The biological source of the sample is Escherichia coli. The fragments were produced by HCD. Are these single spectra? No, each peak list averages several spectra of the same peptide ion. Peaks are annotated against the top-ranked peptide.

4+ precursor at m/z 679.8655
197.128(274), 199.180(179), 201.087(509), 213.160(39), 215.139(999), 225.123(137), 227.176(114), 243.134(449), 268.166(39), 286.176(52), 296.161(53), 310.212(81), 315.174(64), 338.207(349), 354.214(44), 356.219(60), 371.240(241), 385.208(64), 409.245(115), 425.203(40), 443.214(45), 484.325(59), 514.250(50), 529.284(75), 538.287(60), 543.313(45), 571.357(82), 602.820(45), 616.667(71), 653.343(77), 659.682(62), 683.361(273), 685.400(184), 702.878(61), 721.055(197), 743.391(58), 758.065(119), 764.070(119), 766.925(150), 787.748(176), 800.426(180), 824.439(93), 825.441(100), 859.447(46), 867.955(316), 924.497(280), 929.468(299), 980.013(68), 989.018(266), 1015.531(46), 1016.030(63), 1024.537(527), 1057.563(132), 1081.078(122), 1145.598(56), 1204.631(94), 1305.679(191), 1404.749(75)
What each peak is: 215.14 = a2, 1024.54 = y18 2+, 201.09 = internal AE, 243.13 = b2, 338.21 = b3-H2O, 867.96 = y15 2+, 929.47 = y8, 924.50 = y16 2+, 197.13 = internal PV, 683.36 = y18 3+, 989.02 = y17 2+, 371.24 = y3, 721.06 = y19 3+, 1305.68 = y11, 685.40 = y6, 800.43 = y7, 199.18 = internal LL-CO, 787.75 = y21 3+, 766.93 = y13 2+, 225.12 = b2-H2O, 1057.56 = y9, 1081.08 = y19 2+, 764.07 = y20 3+, 409.25 = b4-H2O, 227.18 = internal LL, 825.44 = y22 3+, 1204.63 = y10, 824.44 = y14 2+, 571.36 = y5, 310.21 = internal LPV, 653.34 = y11 2+, 1404.75 = y12, 529.28 = y9 2+, 616.67 = y16 3+, 980.01 = y17-H2O 2+, 385.21 = internal AEIA, 1016.03 = y18-NH3 2+, 659.68 = y17 3+, 702.88 = y12 2+, 356.22 = b3, 538.29 = b5-H2O, 484.33 = y4, 1145.60 = y20 2+, 1015.53 = y18-H2O 2+, 859.45 = y15-NH3 2+, 602.82 = y10 2+, 443.21 = internal EIAE, 354.21 = y3-NH3
Best match: ELLAEIAELSDKVTFKEDNSLPVR, probability 0.99
Molecular formula: C120H198N30O41
Theoretical neutral mass: 2715.4331 Da
Explained intensity: 94%
Cleavages seen: 20 of 23
Species: Escherichia coli